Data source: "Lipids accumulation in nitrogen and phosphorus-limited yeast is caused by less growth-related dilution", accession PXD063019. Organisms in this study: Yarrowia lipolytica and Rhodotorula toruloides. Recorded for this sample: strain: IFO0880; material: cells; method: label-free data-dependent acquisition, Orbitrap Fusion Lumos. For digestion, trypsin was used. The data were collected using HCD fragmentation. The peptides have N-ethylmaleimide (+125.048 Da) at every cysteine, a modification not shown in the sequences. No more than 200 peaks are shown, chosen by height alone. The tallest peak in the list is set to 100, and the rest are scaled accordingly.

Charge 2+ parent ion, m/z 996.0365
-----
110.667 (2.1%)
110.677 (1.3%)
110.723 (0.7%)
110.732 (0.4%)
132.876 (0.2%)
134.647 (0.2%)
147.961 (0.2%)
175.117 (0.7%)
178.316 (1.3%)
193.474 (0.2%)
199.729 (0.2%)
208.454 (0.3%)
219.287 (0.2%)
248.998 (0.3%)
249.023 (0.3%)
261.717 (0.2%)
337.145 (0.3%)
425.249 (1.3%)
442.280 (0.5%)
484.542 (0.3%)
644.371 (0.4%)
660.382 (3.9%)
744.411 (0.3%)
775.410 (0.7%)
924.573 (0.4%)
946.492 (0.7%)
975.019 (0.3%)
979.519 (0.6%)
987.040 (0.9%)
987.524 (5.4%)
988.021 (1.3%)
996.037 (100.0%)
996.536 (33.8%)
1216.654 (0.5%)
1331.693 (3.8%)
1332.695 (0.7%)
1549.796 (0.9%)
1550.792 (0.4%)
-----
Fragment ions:
m/z 175.117: y1
m/z 442.280: y4
m/z 660.382: y6
m/z 775.410: y7
m/z 924.573: b8
m/z 1216.654: b10
m/z 1331.693: b11
m/z 1549.796: b13
m/z 425.249: y4-17
m/z 987.040: prec-18(2+)
m/z 987.524: prec-17(2+)
m/z 996.037: prec(2+)
m/z 988.021: prec-17(2+) iso1
m/z 996.536: prec(2+) iso1
m/z 1332.695: b11 iso1
m/z 1550.792: b13 iso1
First choice: RLQVLNSLYEDAFPGLR - 90%
Modified residues: none
Molecular formula: C90H143N25O26
Calculated mass: 1990.0636 Da
Error: -2.6 ppm
Matched intensity: 93%
Bond coverage: 5 of 16
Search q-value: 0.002